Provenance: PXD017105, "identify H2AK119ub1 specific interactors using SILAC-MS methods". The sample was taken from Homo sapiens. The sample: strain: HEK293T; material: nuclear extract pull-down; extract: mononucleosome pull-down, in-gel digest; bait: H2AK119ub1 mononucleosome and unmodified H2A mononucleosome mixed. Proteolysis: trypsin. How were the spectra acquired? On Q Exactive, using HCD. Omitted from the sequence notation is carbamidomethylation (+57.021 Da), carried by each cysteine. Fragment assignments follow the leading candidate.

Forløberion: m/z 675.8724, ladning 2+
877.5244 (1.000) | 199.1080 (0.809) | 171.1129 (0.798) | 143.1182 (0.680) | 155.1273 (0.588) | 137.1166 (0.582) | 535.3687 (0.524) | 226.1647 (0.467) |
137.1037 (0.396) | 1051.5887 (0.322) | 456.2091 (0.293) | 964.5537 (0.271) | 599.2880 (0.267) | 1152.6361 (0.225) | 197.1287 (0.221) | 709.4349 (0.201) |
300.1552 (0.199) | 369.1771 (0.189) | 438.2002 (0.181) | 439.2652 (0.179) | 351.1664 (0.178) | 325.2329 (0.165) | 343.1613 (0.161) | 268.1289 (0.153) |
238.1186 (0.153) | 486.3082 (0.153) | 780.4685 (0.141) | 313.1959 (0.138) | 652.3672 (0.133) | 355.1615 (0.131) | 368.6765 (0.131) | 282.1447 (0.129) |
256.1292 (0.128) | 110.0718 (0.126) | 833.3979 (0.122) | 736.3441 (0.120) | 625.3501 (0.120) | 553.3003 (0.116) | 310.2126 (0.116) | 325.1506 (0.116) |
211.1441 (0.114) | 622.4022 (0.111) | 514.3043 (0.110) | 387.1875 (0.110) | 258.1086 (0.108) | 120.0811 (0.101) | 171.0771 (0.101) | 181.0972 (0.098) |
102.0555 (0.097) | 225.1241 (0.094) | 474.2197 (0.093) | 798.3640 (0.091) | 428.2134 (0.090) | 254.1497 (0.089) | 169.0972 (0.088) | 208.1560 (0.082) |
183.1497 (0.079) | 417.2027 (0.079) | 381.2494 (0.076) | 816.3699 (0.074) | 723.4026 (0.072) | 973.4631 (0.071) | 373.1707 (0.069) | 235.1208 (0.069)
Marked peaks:
ion	m/z
y(9)	877.5244
b(2)	199.1080
a(2)	171.1129
y(1)	155.1273
y(1)-H2O	137.1166
y(5)	535.3687
y(2)	226.1647
y(11)	1051.5887
b(5)-H2O	456.2091
y(10)	964.5537
y(12)	1152.6361
y(7)	709.4349
b(3)	300.1552
b(4)-H2O	369.1771
y(9)(2+)	439.2652
y(3)	325.2329
internal SSPA	343.1613
internal SPA-H2O	238.1186
y(8)	780.4685
b(3)-H2O	282.1447
internal SPA	256.1292
y(13)(2+)	625.3501
internal PASSPL	553.3003
internal PLV	310.2126
internal PL	211.1441
y(6)	622.4022
b(4)	387.1875
b(2)-H2O	181.0972
b(5)	474.2197
b(9)-H2O	798.3640
internal PA	169.0972
internal PL-CO	183.1497
internal PLVA	381.2494
b(9)	816.3699
internal PTSS	373.1707
Candidates, best first:
1. TPTSSPASSPLVAK(+8.01) (prob. 99%)
Mods: a heavy SILAC label on K14
Error: +1.5 ppm
Intensity explained: 67%
Bonds covered: 12 of 13
Observed mass: 1349.730 Da